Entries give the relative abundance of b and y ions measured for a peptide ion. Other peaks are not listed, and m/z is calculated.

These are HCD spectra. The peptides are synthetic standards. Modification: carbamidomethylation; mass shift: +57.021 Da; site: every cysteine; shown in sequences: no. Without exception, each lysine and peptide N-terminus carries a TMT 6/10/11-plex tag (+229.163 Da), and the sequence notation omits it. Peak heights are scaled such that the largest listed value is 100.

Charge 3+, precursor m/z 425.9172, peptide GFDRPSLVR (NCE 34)
175.119: 72 y1 | 274.187: 16 y2 | 286.182: 18 y5^2 | 287.192: 12 b1
353.198: 46 b4^2 | 364.232: 66 y6^2 | 387.271: 17 y3 | 401.724: 1 b5^2
421.746: 4 y7^2 | 434.260: 31 b2 | 445.240: 21 b6^2 | 474.303: 36 y4
495.280: 5 y8^2 | 501.782: 45 b7^2 | 549.287: 67 b3 | 551.316: 63 b8^2
571.356: 100 y5 | 889.473: 2 b6

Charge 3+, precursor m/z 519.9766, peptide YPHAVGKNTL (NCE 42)
132.102: 1 y1 | 233.150: 2 y2 | 314.176: 72 b3^2 | 349.695: 12 b4^2
393.234: 100 b1 | 399.229: 1 b5^2 | 427.740: 1 b6^2 | 490.286: 38 b2
627.345: 11 b3 | 698.382: 2 b4 | 704.450: 2 y4 | 761.472: 14 y5
860.540: 6 y6 | 931.577: 3 y7

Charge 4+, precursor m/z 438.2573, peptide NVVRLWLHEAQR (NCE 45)
175.119: 58 y1 | 303.178: 10 y2 | 320.662: 6 y5^2 | 344.213: 59 b1
349.729: 100 b4^2 | 374.215: 43 y3 | 406.271: 20 b5^2 | 443.282: 54 b2
499.311: 27 b6^2 | 503.257: 45 y4 | 542.350: 48 b3 | 555.853: 6 b7^2
624.382: 2 b8^2 | 640.316: 14 y5 | 698.451: 5 b4 | 753.400: 4 y6
811.535: 6 b5 | 939.480: 2 y7 | 997.614: 4 b6

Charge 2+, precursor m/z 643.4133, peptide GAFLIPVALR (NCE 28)
175.119: 71 y1 | 287.192: 12 b1 | 358.229: 24 b2 | 505.297: 16 b3
555.361: 31 y5 | 618.381: 28 b4 | 668.445: 14 y6 | 731.465: 100 b5
781.529: 16 y7 | 927.586: 22 b7 | 928.598: 38 y8 | 998.624: 24 b8
999.635: 19 y9 | 1111.708: 25 b9